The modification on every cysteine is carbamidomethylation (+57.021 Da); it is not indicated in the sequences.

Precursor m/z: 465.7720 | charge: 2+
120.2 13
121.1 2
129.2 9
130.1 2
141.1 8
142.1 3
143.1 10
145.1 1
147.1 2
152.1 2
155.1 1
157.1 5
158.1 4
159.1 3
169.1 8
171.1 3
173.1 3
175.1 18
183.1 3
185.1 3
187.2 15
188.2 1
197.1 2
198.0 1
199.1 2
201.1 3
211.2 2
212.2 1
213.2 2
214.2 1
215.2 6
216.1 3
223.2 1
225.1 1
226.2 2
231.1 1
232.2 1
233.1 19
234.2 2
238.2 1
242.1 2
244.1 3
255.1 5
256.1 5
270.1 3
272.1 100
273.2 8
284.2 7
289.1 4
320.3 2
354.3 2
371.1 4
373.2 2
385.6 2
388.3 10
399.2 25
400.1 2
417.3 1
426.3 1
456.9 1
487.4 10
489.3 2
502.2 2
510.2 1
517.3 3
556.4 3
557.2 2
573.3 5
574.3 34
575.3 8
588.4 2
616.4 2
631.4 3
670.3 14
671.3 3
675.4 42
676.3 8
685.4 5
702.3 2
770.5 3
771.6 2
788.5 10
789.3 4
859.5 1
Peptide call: AALTSVVNR (firm, 99%)
PTMs: none; Elemental formula: C39H71N13O13; Bond coverage: 7 of 8; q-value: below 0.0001; Source protein: DNA gyrase subunit B (gyrB, A0QNE0); Neutral mass: 929.529 Da; Order taken from the database: none
Labelled peaks: 175.1 (y1), 289.1 (y2), 388.3 (y3), 487.4 (y4), 244.1 (y4^2), 574.3 (y5), 675.4 (y6), 788.5 (y7), 143.1 (b2), 256.1 (b3), 157.1 (y1-18), 272.1 (y2-17), 371.1 (y3-17), 556.4 (y5-18), 770.5 (y7-18), 575.3 (y5+i), 676.3 (y6+i), 771.6 (y7-18+i), 789.3 (y7+i)

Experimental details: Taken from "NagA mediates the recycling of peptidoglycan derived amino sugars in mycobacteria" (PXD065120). The origin of the sample is Mycolicibacterium smegmatis. Sample details: material: whole cells; medium: Middlebrook 7H9; time: mid-exponential phase (OD600 0.8); genotype: nagA deletion mutant. The peptides come from proteins digested with trypsin. Data acquired on Orbitrap Fusion. Fragment m/z values are accurate only to about 0.5.